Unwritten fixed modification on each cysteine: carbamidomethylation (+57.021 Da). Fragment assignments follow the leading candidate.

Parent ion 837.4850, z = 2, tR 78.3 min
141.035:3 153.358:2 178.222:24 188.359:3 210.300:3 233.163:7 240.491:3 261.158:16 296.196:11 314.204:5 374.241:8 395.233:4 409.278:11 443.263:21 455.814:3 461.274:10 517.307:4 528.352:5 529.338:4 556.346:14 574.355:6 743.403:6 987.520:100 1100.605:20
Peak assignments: 233.163 = a2; 261.158 = b2; 296.196 = internal LSI-H2O; 314.204 = internal LSI; 374.241 = b3; 443.263 = b4-H2O; 461.274 = b4; 517.307 = y5; 556.346 = b5-H2O; 574.355 = b5; 743.403 = y7; 987.520 = y9; 1100.605 = y10
Peptide call: LFLSIIPFPEISAAR, almost certain
Modifications: none
Error: +0.1 ppm
Source protein: Propane 2-monooxygenase, hydroxylase component large subunit (mimA, A0QTU8)
Location: 88-102
Protein's organism: Mycolicibacterium smegmatis
Observed mass: 1672.955 Da
Order taken from the database: L1-F2, P7-F8, P9-E10, I11-R15

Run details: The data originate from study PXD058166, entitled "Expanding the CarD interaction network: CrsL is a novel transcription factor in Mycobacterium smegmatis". Species: Mycolicibacterium smegmatis. Conditions of this sample: material: cells; genotype: CarD-FLAG; treatment: anhydrotetracycline induction; dose: 1 ng/mL anhydrotetracycline; time: stationary phase (24 h); medium: Middlebrook 7H9 with 0.2% glycerol and 0.05% Tween 80; extract: anti-FLAG immunoprecipitation eluate. Proteolysis was carried out with trypsin. Fragmentation: HCD; instrument: Orbitrap Fusion Lumos.